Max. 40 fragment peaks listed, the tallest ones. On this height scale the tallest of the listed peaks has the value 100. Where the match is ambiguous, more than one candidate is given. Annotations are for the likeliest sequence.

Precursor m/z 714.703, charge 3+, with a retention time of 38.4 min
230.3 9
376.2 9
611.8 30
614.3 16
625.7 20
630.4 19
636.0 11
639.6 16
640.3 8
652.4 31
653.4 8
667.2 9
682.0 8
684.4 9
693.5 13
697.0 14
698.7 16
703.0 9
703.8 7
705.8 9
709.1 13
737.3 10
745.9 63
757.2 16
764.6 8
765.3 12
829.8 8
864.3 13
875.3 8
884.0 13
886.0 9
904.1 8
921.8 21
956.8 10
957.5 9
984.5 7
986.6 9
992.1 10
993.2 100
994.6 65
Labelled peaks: 376.2 y1, 652.4 y3, 765.3 y10^2, 829.8 y11^2, 886.0 y12^2, 921.8 y13^2, 614.3 b4, 639.6 b9^2, 745.9 b11^2, 884.0 b13^2, 653.4 y3 13C
Best match: [TMT6plex]-AAIEC[Carbamidomethyl]EQPQPDLYK[TMT6plex], carrying a sodium ion in place of a proton (+21.982 Da) at an undetermined site, probability 90%
Protein match: Phospholipid-transporting ATPase IG (ATP11C, Q8NB49); Protein's organism: Homo sapiens; Neutral mass: 2141.087 Da

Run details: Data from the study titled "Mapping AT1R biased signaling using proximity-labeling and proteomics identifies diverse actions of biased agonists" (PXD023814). Organism of origin: Homo sapiens. The sample: material: cells (streptavidin-enriched proximity-labeled proteins); genotype: doxycycline-inducible AT1R-APEX overexpression; extract: biotin-streptavidin enrichment; method: TMT multiplexed labeling, Orbitrap. Proteins were cut into peptides with trypsin. The experiment used CID for fragmentation. Low-resolution MS/MS; allow 0.5 m/z on fragment masses.